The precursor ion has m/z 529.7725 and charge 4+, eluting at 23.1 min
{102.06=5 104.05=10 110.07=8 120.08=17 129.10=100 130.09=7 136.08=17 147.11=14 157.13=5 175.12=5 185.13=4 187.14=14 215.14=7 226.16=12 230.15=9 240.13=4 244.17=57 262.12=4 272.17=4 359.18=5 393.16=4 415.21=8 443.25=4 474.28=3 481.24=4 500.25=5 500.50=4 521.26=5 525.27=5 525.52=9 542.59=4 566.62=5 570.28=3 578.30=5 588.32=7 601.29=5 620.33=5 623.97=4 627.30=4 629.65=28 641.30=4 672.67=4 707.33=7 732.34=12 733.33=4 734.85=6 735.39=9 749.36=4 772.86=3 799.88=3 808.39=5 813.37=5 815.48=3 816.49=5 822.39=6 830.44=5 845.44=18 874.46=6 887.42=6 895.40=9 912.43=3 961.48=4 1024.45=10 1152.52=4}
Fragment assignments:
mz,ion
147.11,y_1
244.17,y_2
474.28,y_4
588.32,y_5
735.39,y_6
578.30,y_9(2+)
629.65,y_15(3+)
230.15,b_2
359.18,b_6(2+)
830.44,b_7
961.48,b_8
481.24,b_8(2+)
627.30,b_10(2+)
887.42,b_14(2+)
129.10,y_1-H2O
130.09,y_1-NH3
226.16,y_2-H2O
749.36,y_12-NH3(2+)
525.27,parent-H2O(4+)
525.52,parent-NH3(4+)
262.12,FN internal
393.16,FNM internal
102.06,Imm-E
104.05,Imm-M
120.08,Imm-F
136.08,Imm-Y
Shortlist:
- TKTDRDIMYEKFNMVPK: 0.99
Mods: none | Chemical formula: C93H150N24O28S2 | Bond coverage: 11 of 16 | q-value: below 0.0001 | From protein: Transcriptional regulator, TetR family (DVU_1690, Q72BE6) | Location: 111-127 | Precursor neutral mass: 2115.061 Da

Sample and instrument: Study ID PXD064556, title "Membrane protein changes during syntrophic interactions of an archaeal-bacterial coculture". Species listed for the study: Nitratidesulfovibrio vulgaris str. Hildenborough and Methanococcus maripaludis S2. Conditions of this sample: material: whole cells; medium: CCMA medium, anaerobic, 37 °C; time: stationary phase. The protease here was trypsin. The instrument was Orbitrap Exploris 480, and the fragmentation method was HCD.